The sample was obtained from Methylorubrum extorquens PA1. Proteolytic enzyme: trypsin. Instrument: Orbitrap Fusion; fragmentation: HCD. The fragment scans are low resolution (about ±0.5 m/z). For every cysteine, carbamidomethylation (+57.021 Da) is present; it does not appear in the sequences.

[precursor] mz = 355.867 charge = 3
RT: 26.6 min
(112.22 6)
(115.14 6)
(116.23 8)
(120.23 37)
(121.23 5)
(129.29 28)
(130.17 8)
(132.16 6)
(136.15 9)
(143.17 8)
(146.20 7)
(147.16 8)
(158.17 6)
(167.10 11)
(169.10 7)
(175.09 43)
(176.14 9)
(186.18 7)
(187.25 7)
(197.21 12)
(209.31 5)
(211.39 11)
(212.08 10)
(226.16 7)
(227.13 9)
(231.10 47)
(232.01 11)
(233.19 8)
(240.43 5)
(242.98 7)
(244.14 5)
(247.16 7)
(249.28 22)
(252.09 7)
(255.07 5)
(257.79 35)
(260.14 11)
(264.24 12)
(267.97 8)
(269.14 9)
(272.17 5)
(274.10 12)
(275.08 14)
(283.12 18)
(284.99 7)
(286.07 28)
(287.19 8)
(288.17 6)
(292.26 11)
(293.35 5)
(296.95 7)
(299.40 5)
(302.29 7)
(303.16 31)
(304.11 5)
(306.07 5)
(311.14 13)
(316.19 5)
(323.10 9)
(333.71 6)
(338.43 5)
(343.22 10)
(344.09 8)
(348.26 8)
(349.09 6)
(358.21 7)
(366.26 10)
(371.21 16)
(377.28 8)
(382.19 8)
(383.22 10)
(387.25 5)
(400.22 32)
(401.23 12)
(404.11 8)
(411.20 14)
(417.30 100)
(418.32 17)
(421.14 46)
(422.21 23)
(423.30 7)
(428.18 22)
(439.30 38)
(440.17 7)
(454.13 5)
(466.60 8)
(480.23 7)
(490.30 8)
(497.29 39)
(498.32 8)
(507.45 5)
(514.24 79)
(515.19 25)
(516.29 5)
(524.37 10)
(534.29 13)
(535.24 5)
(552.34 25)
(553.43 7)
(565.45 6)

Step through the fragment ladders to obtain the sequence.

The precursor m/z of 355.867 at charge 3+ translates to a neutral mass of 1064.579 Da.

y ions: C-terminus first, starting mass water plus a proton (19.018):
y1 175.09: +156.07 = R
y2 303.16: +128.07 = K/Q
y3 417.30: +114.14 = N
y4 514.24: +96.94 = P
Mass difference, last y ion to MH+: 551.35 = an open gap

b fragments, read from the N-terminus, starting with one proton (1.007):
b2 292.26: +291.25 = maybe C(+57.02) + M, or K/Q + Y; order not shown
b3 439.30: +147.04 = F
b4 552.34: +113.04 = L/I

Partial sequence: [291.25 Da]FLPN(K/Q)R. I and L are not distinguished.

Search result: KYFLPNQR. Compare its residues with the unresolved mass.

KY accounts for the 291.25 gap (calc. 291.158).
Peptide mass: 1064.577 Da (calculated).

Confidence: confident
Marked peaks: 175.09 [y1]; 303.16 [y2]; 417.30 [y3]; 514.24 [y4]; 257.79 [y4++]; 292.26 [b2]; 439.30 [b3]; 552.34 [b4]; 400.22 [y3-NH3]; 534.29 [b4-H2O]; 411.20 [a3]; 120.23 [Imm-F]; 136.15 [Imm-Y]; 401.23 [y3-NH3 13C]; 418.32 [y3 13C]; 440.17 [b3 13C]; 515.19 [y4 13C]; 535.24 [b4-H2O 13C]; 553.43 [b4 13C]